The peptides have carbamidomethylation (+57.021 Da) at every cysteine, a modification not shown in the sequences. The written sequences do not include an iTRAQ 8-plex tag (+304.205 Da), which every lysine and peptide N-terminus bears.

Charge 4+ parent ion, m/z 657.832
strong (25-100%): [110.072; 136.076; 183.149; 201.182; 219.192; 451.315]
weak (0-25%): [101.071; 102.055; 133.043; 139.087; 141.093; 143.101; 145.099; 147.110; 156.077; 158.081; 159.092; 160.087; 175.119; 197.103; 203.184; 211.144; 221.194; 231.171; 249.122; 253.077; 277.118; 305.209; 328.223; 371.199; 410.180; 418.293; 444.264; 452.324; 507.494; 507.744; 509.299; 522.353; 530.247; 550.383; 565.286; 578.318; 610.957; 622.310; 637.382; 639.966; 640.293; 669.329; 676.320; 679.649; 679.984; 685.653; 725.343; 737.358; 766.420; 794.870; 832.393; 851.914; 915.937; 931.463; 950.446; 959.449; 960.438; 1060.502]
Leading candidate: RICEEHNTEDLESHFVPLV
Probability correct: 0.99
Modified residues: only the fixed ones
Molecular formula: C107[13C]7H178N31[15N]O37S
Backbone bonds with an ion: 9 of 18
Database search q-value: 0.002
Precursor neutral mass: 2627.299 Da
Stretches of unproven order: R1-H6, T8-E9, L11-E12, F15-V16, L18-V19
Marked peaks:
110.072 → H immonium
794.870 → b(10)²⁺
950.446 → b(13)-H2O²⁺
102.055 → E immonium
328.223 → y(3)
530.247 → b(10)³⁺
915.937 → b(12)²⁺
959.449 → b(13)²⁺
685.653 → b(14)³⁺
639.966 → b(13)³⁺
565.286 → b(6)²⁺
610.957 → b(12)³⁺
133.043 → C(cam) immonium
231.171 → y(2)
737.358 → b(9)²⁺
622.310 → b(7)²⁺

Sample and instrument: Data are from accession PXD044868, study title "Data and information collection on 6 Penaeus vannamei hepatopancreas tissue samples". The sample was prepared from Penaeus vannamei. Enzyme used for proteolysis: trypsin. Instrument | Q Exactive HF.